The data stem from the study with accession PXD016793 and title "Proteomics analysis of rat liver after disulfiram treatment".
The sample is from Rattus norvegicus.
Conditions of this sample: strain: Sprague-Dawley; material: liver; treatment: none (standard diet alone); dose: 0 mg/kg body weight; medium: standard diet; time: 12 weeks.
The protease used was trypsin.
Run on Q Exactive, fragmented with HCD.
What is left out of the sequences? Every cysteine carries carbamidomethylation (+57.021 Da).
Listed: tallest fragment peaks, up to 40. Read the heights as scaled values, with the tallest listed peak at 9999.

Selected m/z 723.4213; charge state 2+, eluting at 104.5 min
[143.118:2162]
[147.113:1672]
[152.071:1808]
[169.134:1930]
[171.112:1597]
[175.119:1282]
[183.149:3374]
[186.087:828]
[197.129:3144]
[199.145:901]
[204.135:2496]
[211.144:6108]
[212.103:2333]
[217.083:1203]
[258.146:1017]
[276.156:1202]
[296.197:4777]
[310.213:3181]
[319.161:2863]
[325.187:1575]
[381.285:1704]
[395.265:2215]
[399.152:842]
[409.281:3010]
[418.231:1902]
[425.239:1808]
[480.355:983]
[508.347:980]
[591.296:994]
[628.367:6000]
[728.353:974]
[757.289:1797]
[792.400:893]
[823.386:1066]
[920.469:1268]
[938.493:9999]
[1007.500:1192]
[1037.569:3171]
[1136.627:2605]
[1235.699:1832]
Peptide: LPVVVPLHSLDEK (99%)
Modifications: none | Monoisotopic mass: 1444.8290 Da | Matched intensity: 62% | Backbone bonds with an ion: 8 of 12 | Organism: Rattus norvegicus | Precursor neutral mass: 1444.828 Da | Order not shown by the fragments: L1-P2, P6-L7, S9-D11
Explained peaks: y1 at 147.11; int. PV-28 at 169.13; a2 at 183.15; int. PV at 197.13; int. VV at 199.15; b2 at 211.14; y2-18 at 258.15; y2 at 276.16; int. PVV at 296.20; b3 at 310.21; a4 at 381.29; int. PVVV at 395.27; b4 at 409.28; a5 at 480.36; b5 at 508.35; y5 at 591.30; y6 at 728.35; y8 at 938.49; y9 at 1037.57; y10 at 1136.63; y11 at 1235.70